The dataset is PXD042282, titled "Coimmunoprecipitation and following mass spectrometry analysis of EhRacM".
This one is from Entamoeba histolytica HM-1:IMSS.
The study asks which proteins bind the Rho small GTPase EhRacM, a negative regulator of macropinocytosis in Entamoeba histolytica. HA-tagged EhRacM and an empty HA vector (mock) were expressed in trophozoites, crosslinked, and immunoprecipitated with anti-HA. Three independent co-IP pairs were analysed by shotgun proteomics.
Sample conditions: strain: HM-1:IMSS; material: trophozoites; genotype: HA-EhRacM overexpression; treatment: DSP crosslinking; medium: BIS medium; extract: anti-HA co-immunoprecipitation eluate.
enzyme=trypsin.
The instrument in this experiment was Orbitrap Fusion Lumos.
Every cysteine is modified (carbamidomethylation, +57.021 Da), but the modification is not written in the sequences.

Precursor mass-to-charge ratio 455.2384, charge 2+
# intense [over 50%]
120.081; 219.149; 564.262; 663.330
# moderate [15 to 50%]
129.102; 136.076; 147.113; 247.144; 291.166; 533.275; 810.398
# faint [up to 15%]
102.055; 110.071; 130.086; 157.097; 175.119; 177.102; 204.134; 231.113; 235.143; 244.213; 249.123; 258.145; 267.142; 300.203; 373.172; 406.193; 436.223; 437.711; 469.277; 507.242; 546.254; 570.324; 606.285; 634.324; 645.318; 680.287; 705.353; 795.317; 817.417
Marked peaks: y1 147.113, y2 204.134, y3 291.166, y4 406.193, y5 507.242, y6 564.262, y7 663.330, y8 810.398, b2 247.144, y1-H2O 129.102, y1-NH3 130.086, y6-H2O 546.254, y7-H2O 645.318, a2 219.149, int VG 157.097, int VGT 258.145, int VGTD 373.172, imm. F 120.081
ID: VFVGTDSGK (prob. 99%)
Modifications: none
Elemental formula: C40H64N10O14
Precursor mass error: +2.1 ppm
Share of listed intensity explained: 77%
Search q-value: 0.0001
Protein: Elongator complex protein 2 (EHI_111020, C4M5I3)
Measured neutral mass: 908.462 Da
Order taken from the database: none